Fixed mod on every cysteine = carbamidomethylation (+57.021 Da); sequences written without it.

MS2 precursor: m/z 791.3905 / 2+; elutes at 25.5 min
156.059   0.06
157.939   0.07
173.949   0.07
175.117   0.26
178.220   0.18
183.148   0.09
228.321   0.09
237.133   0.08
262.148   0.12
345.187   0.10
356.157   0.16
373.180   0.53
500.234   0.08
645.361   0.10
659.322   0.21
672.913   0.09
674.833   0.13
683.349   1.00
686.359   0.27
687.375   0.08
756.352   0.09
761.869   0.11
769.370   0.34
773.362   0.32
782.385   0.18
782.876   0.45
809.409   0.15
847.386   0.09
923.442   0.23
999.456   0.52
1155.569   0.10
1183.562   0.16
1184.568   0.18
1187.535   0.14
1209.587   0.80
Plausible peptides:
1. TDRPLPENPYHSR (secure, 99%)
Modifications: none
Formula: C68H104N22O22
Matched intensity: 74%
Assignments:
156.059   0.06 none
157.939   0.07 none
173.949   0.07 none
175.117   0.26 y1
178.220   0.18 none
183.148   0.09 none
228.321   0.09 none
237.133   0.08 none
262.148   0.12 y2
345.187   0.10 a3
356.157   0.16 b3-NH3
373.180   0.53 b3
500.234   0.08 y8++
645.361   0.10 none
659.322   0.21 y5
672.913   0.09 none
674.833   0.13 y11-NH3++
683.349   1.00 y11++
686.359   0.27 none
687.375   0.08 none
756.352   0.09 none
761.869   0.11 none
769.370   0.34 none
773.362   0.32 y6
782.385   0.18 parent-H2O++
782.876   0.45 parent-NH3++
809.409   0.15 b7
847.386   0.09 none
923.442   0.23 b8
999.456   0.52 y8
1155.569   0.10 a10
1183.562   0.16 b10
1184.568   0.18 b10 iso1
1187.535   0.14 none
1209.587   0.80 y10

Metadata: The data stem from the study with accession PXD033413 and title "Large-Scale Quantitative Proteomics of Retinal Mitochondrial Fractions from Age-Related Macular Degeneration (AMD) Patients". The sample analysed here came from Homo sapiens. The sample: material: retinal pigment epithelium, organelle-enriched fraction; clinical group: early AMD (Minnesota Grading System stage 2). Proteins were subjected to digestion with trypsin. The mass spectrometer was Orbitrap Fusion Lumos.